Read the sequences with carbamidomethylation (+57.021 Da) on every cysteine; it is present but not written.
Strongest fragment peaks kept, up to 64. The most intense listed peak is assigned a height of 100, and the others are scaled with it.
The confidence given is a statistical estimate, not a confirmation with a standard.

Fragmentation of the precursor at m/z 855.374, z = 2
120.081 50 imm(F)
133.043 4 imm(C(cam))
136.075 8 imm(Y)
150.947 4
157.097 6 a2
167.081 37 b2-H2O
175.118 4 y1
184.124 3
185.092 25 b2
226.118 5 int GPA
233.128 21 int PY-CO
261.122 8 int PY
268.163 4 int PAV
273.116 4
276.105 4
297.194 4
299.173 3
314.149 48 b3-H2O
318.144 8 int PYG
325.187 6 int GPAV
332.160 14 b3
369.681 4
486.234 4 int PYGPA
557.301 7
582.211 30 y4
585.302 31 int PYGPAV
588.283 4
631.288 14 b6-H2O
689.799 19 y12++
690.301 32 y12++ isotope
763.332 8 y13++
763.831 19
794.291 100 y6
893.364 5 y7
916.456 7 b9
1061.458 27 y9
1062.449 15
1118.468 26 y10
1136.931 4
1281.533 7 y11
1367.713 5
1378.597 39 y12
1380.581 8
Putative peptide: PSFPYGPAVPDSCCR, 99%
Mods: only the fixed ones; Explained intensity: 87%

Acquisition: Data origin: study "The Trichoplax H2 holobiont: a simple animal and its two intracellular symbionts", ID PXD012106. Derived from Trichoplax sp. H2. Recorded for this sample: material: whole animals. Protease for the digest: trypsin. The spectra come from Q Exactive, and fragmentation was by HCD.